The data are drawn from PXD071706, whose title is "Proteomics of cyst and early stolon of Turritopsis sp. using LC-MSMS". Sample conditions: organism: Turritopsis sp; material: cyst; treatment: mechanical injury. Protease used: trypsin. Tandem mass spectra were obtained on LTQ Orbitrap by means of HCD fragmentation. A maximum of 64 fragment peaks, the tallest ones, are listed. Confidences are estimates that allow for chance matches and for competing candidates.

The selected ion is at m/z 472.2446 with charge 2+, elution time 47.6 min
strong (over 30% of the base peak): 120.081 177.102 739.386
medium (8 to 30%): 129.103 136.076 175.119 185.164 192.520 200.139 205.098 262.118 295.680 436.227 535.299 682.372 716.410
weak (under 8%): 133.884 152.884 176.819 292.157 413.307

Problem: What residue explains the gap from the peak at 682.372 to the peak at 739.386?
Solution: The residue mass of glycine (G) is 57.021, which matches the gap of 57.014.

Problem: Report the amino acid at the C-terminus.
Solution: Arginine [R].

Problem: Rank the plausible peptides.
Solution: GFGFVNFR
Est. probability: 99%
Runners-up: none found

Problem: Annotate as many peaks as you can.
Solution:
175.12 y1
436.23 y3
535.30 y4
682.37 y5
739.39 y6
205.10 b2
262.12 b3
177.10 a2
120.08 immonium F

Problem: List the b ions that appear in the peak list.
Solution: b2 and b3.